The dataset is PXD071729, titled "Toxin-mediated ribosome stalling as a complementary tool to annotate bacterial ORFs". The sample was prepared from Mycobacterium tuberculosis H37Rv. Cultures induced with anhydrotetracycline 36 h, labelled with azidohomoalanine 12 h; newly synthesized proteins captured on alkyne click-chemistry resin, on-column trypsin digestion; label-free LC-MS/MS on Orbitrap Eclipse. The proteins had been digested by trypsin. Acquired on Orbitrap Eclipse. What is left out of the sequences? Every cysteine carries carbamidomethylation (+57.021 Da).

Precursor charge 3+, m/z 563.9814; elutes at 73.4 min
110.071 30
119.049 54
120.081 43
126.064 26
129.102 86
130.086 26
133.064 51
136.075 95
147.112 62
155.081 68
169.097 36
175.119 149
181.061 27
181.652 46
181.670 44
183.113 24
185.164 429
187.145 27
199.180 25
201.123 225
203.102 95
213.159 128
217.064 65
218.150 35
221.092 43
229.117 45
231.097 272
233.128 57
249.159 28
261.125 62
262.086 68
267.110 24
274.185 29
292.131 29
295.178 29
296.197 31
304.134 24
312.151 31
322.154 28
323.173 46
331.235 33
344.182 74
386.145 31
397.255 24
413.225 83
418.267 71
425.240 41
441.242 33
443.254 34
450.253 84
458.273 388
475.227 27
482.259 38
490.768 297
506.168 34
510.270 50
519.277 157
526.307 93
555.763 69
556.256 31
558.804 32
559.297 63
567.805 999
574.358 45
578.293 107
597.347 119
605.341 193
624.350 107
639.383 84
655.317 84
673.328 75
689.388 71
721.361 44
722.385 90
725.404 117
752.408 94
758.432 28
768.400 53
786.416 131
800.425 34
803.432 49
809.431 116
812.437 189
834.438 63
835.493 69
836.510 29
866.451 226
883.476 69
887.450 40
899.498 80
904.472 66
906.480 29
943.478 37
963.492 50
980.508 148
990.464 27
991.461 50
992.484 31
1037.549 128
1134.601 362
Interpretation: LVTEIPGPASQALTHR, probability 0.99
Backbone bonds with an ion: 12 of 15
Protein's organism: Mycobacterium tuberculosis
Order not shown by the fragments: L1-V2, T3-E4, T14-H15
Peak labels: 110.07 immonium H; 155.08 PG internal; 169.10 PA internal; 175.12 y1; 183.11 VT-H2O internal; 185.16 a2; 201.12 VT internal; 203.10 TE-CO internal; 213.16 b2; 231.10 TE internal; 296.20 b3-H2O; 323.17 PGPA internal; 344.18 TEI internal; 413.23 y3; 425.24 b4-H2O; 443.25 b4; 482.26 y9-NH3(2+); 490.77 y9(2+); 510.27 y10-H2O(2+); 519.28 y10(2+); 526.31 y4; 558.80 y11-H2O(2+); 559.30 y11-NH3(2+); 567.81 y11(2+); 597.35 y5; 624.35 y12(2+); 725.40 y6; 812.44 y7; 866.45 y8-NH3; 883.48 y8; 963.49 y9-NH3; 1037.55 y10; 1134.60 y11
Probably mixed in: M[Oxidation]NGGFFPSVR/2 at m/z 564.27, with 262.09 b2; 274.19 y2; 458.27 y4; 605.34 y5; 752.41 y6; 809.43 y7